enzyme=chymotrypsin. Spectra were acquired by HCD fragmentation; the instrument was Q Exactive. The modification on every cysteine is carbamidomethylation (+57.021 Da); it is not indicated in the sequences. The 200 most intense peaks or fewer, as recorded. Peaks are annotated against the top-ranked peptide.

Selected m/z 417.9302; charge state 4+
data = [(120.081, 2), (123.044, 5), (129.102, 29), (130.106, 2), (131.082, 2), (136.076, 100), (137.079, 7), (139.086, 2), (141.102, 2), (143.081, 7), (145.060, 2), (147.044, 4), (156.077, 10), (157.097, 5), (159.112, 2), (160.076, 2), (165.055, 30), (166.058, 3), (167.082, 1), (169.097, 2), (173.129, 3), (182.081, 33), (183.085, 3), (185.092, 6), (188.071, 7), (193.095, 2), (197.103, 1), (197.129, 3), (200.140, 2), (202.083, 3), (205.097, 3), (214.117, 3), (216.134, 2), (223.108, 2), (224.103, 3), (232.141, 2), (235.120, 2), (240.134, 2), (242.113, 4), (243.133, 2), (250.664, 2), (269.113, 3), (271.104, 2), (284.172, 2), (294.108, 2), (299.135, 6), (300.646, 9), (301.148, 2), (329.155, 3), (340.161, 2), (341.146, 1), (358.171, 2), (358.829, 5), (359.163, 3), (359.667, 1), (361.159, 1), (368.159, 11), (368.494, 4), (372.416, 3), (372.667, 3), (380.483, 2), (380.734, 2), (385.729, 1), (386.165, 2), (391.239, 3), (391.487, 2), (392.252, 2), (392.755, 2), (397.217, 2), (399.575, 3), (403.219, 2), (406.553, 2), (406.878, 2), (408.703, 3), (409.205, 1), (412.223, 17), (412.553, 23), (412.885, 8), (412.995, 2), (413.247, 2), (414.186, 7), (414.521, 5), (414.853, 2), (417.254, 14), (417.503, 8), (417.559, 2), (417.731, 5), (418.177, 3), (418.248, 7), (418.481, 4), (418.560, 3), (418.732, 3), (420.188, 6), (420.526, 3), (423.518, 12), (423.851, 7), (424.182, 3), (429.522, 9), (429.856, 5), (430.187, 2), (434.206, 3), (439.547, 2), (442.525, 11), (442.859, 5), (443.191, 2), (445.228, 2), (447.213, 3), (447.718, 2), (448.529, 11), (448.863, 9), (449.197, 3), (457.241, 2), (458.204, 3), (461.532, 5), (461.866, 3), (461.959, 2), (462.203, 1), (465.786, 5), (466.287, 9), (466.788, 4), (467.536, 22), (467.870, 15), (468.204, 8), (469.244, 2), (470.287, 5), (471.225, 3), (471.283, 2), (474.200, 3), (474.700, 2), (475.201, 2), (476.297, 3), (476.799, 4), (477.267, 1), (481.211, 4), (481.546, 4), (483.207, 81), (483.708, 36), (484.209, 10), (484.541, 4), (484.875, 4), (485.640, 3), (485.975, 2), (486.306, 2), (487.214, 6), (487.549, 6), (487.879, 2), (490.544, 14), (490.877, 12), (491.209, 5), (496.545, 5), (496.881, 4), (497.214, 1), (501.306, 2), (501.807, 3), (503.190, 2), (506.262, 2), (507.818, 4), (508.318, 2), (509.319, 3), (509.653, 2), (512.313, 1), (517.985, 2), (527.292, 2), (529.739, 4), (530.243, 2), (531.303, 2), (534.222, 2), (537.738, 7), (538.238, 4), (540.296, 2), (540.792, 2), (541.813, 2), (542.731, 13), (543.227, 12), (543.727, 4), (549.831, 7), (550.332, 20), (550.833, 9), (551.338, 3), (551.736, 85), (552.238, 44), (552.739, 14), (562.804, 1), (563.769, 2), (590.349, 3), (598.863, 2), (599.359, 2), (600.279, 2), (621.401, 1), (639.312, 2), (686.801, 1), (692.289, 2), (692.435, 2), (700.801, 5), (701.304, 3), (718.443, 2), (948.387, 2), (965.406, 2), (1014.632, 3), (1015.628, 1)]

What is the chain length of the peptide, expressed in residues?
It has 15 residues.

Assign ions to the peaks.
182.081 [y1+], 269.113 [y2+], 329.155 [b3+], 243.133 [b4++], 600.279 [b5+], 300.646 [b5++], 965.406 [b8+], 483.207 [b8++], 551.736 [b9++], 368.159 [b9+++], 429.522 [b11+++], 448.529 [b12+++], 700.801 [b13++], 467.536 [b13+++], 496.545 [b14+++], 197.103 [b2-NH3+], 156.077 [b3-H2O++], 948.387 [b8-NH3+], 474.200 [b8-H2O++], 542.731 [b9-H2O++], 692.289 [b13-NH3++], 145.060 [int. SG], 157.097 [int. PS-CO], 167.082 [int. PS-H2O], 185.092 [int. PS], 202.083 [int. SGG], 224.103 [int. PSG-H2O], 235.120 [int. HP], 242.113 [int. PSG], 299.135 [int. PSGG], 386.165 [int. PSGGS], 503.190 [int. YSDH], 136.076 [imm(Y)], 137.079 [imm(Y) 13C], 183.085 [y1+ 13C], 301.148 [b5++ 13C], 368.494 [b9+++ 13C], 429.856 [b11+++ 13C], 430.187 [b11+++ 13C2], 448.863 [b12+++ 13C], 449.197 [b12+++ 13C2], 467.870 [b13+++ 13C], 468.204 [b13+++ 13C2], 474.700 [b8-H2O++ 13C], 483.708 [b8++ 13C], 484.209 [b8++ 13C2], 496.881 [b14+++ 13C], 497.214 [b14+++ 13C2], 552.238 [b9++ 13C], 552.739 [b9++ 13C2], 701.304 [b13++ 13C]

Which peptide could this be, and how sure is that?
GRDRDYSDHPSGGSY, high, 99%